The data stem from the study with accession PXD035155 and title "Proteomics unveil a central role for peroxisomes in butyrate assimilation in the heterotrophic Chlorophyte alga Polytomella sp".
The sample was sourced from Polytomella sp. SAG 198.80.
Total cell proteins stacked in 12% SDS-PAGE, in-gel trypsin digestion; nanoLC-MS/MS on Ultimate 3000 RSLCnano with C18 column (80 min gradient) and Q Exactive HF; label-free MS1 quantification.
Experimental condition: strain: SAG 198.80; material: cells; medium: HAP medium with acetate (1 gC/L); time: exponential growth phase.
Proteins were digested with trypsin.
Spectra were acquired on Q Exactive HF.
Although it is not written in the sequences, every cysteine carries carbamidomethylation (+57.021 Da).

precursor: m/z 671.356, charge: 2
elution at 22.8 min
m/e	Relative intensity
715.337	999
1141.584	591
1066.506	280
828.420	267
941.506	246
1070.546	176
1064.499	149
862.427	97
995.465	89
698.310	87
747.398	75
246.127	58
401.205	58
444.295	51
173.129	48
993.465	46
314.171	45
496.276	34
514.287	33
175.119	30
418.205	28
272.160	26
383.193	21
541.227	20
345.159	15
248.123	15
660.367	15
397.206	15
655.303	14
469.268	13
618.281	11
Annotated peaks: y1 +R = 175.119 | y3 +QD = 418.205 | y5 +AE = 618.281 | y6 +P = 715.337 | y7 +I = 828.420 | y8 +L = 941.506 | y9 +E = 1070.546 | y10 +A = 1141.584 | b3 +TVA = 272.160 | b4 +E = 401.205 | b5 +L = 514.287 | y6-NH3 = 698.310 | b4-H2O = 383.193 | b5-H2O = 496.276 | a2 = 173.129 | internal AEL = 314.171 | internal PAEQD = 541.227
Matches:
1. TVAELIPAEQDR (99%)
Calculated mass: 1340.6936 Da
Cleavages seen: 8 of 11
Order taken from the database: T1-V2, A8-E9, Q10-D11